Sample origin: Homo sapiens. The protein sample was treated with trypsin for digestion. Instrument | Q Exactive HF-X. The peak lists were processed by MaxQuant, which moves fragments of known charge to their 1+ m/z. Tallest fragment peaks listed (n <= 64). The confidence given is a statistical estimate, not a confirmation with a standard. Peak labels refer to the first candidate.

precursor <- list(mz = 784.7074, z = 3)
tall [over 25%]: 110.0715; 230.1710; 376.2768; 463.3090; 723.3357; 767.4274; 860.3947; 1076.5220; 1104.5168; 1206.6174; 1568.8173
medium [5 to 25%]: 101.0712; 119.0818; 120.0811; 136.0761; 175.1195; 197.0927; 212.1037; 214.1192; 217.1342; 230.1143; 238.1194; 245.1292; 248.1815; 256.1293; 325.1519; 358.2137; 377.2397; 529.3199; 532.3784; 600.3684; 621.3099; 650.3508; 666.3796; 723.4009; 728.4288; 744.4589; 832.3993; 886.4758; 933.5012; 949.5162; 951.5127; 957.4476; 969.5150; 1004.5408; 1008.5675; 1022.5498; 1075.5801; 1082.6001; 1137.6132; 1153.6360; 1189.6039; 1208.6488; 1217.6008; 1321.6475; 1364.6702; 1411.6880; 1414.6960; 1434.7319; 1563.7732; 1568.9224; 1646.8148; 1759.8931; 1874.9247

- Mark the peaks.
  cleaved tag: 230.17
y1: 376.28
y8: 1206.62
y6: 1004.54
y4: 744.46
b3-H2O: 325.15
y2: 532.38
y12-CH4SO: 1646.81
b2-H2O: 197.09
y9: 1321.65
immonium Q: 101.07
y11: 1563.77
y8-NH3: 1189.60
y10: 1434.73
y13-CH4SO: 1759.89
y14-CH4SO: 1874.92
y7: 1075.58

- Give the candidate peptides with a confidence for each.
  (+42.01)-ATQADLM(+15.99)ELDMAMEPDRK(+229.16) 99%

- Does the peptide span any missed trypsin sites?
  missed=1; after R17.

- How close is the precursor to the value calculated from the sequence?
  Error -0.3 ppm vs. calculated m/z 784.7076.

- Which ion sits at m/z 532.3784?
  The ion observed at m/z 532.3784 is y2. It represents the last 2 residues (RK), charge 1+.